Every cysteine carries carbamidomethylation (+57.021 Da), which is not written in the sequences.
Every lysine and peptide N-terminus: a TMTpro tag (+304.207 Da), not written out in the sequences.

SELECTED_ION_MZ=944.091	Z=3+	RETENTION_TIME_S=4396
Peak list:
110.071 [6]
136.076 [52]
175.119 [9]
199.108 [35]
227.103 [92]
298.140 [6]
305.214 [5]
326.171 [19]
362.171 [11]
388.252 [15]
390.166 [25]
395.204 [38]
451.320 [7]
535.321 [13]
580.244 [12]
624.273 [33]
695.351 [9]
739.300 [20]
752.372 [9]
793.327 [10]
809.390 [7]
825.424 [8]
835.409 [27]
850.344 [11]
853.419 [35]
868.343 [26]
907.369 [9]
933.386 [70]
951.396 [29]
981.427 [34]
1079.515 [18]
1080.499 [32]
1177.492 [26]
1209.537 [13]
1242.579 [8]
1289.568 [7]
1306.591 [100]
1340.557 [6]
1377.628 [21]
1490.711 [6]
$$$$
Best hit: T[Phospho]FCGTPEYLAPEVLEDNDYGR
Est. probability: 0.99
Calculated mass: 2829.2529 Da
Matched intensity: 89%
Backbone bonds with an ion: 15 of 20
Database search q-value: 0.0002
Measured neutral mass: 2829.251 Da
Order not shown by the fragments: T1-C3, P6-E7, N17-D18, Y19-G20
Identified fragments: 136.08 Imm-Y, 175.12 y1, 199.11 int(TP), 227.10 int(PE), 298.14 int(APE), 305.21 tag ion, 326.17 int(PEV), 390.17 int(PEY), 395.20 y3, 535.32 b2-98, 624.27 y5, 695.35 b3-98, 739.30 y6, 752.37 b4-98, 793.33 b3, 850.34 b4, 853.42 b5-98, 868.34 y7, 933.39 b5-18, 951.40 b5, 981.43 y8, 1079.52 b7-98, 1080.50 y9, 1177.49 b7, 1209.54 y10, 1242.58 b8-98, 1289.57 y11-17, 1306.59 y11, 1340.56 b8, 1377.63 y12, 1490.71 y13

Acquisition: The specimen is from Homo sapiens. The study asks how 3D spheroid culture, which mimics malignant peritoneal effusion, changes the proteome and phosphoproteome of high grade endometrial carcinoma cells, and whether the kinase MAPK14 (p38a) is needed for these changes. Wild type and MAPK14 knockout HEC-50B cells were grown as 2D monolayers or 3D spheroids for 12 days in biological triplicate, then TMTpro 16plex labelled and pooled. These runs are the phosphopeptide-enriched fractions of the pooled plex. The sample: strain: HEC-50B; material: cells; time: 12 days culture; extract: phosphopeptides (Fe-NTA enrichment); mixed conditions: wild type and MAPK14 knockout, 2D monolayer and 3D spheroid; fraction: 4. Digestion: trypsin. Note that the data were acquired on Orbitrap Exploris 480 with HCD fragmentation.